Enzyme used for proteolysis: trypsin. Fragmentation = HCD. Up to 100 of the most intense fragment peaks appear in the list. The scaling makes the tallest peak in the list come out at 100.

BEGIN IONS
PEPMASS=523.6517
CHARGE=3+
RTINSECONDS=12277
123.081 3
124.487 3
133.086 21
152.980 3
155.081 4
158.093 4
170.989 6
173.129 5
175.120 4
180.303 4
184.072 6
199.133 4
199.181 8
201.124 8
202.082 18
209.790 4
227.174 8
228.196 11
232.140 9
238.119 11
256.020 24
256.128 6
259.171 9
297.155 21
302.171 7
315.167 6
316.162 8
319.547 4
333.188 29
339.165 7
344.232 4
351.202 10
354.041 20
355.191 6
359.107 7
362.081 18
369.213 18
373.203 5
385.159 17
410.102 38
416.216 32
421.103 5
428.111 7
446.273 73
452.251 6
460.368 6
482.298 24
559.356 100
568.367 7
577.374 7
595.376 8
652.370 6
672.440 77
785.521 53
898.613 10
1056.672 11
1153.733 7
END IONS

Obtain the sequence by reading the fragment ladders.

The 3+ precursor at m/z 523.6517 corresponds to a neutral mass of 1567.933 Da.

y ladder, starting at 19.018 for water plus a proton, read from the C-terminus:
y1 175.120: +156.102 = R
y2 232.140: +57.020 = G
y3 333.188: +101.048 = T
y4 446.273: +113.085 = L/I
y5 559.356: +113.083 = L/I
y6 672.440: +113.084 = L/I
y7 785.521: +113.081 = L/I
y8 898.613: +113.092 = L/I
y10 1056.672: +158.059 = a mass that would fit A + S, or G + T
y11 1153.733: +97.061 = P
Last y -> MH+ (whole peptide): 415.21 = residues left unassigned

Series: b; read from: N-terminus; start: a proton (1.007):
b2 202.082: +201.075 = a mass that would fit N + S
b3 315.167: +113.085 = L/I
b4 416.216: +101.049 = T

The steps fix {201.075}LTP{158.059}LLLLLTGR, where a mass stands for residues that they leave open. Leu and Ile weigh the same, so both are written L.

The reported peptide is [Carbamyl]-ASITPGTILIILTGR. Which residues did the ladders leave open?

201.075: [Carbamyl]-AS, 201.075 by calculation
158.059: GT, 158.069 by calculation
Peptide mass: 1567.930 Da (calculated).

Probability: 99%
Explained peaks: 175.120 [y1 +R], 232.140 [y2 +G], 333.188 [y3 +T], 446.273 [y4 +L], 559.356 [y5 +I], 672.440 [y6 +I], 785.521 [y7 +L], 898.613 [y8 +I], 1056.672 [y10 +GT], 1153.733 [y11 +P], 577.374 [y11++], 202.082 [b2 +[Carbamyl]-AS], 315.167 [b3 +I], 416.216 [b4 +T], 158.093 [y1-NH3], 316.162 [y3-NH3], 568.367 [y11-H2O++], 184.072 [b2-H2O], 297.155 [b3-H2O], 155.081 [PG internal], 173.129 [SI-CO internal], 199.181 [IL-CO internal], 201.124 [SI internal], 227.174 [IL internal], 238.119 [TPG-H2O internal], 256.128 [TPG internal], 302.171 [SIT internal], 369.213 [ITPG internal], 482.298 [PGTIL internal]